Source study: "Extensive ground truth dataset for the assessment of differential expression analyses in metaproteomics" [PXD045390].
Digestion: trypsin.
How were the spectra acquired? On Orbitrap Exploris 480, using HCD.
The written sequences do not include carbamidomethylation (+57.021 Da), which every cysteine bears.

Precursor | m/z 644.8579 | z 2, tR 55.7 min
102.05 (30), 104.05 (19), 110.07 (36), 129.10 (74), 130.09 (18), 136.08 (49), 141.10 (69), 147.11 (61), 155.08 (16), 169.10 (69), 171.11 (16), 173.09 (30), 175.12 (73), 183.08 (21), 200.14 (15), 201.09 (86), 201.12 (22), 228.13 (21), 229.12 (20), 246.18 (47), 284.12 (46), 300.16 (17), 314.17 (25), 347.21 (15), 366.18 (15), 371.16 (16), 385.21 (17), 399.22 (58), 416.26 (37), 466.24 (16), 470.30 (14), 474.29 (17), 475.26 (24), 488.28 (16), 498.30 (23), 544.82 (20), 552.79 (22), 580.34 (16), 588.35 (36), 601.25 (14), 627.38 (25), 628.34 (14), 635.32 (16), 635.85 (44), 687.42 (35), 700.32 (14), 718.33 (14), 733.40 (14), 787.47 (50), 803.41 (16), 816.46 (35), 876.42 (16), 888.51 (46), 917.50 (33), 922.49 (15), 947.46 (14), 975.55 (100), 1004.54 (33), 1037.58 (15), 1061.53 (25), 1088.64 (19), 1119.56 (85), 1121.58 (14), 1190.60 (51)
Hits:
1. EAISTGGLLKGDK [0.99]
Modifications: none; Molecular formula: C55H97N15O20; Theoretical neutral mass: 1287.7034 Da; Mass error: -1.7 ppm; Cleavages seen: 6 of 12; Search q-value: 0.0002
Peak identities:
| m/z | ion |
|---|---|
| 102.05 | a1 |
| 129.10 | y1-H2O |
| 130.09 | y1-NH3 |
| 147.11 | y1 |
| 173.09 | a2 |
| 183.08 | b2-H2O |
| 201.09 | b2 |
| 228.13 | int. GGL |
| 314.17 | b3 |
| 488.28 | y10++ |
| 544.82 | y11++ |
| 580.34 | y12++ |
| 635.85 | prec-H2O++ |
| 787.47 | y8 |
| 888.51 | y9 |
| 975.55 | y10 |
| 1088.64 | y11 |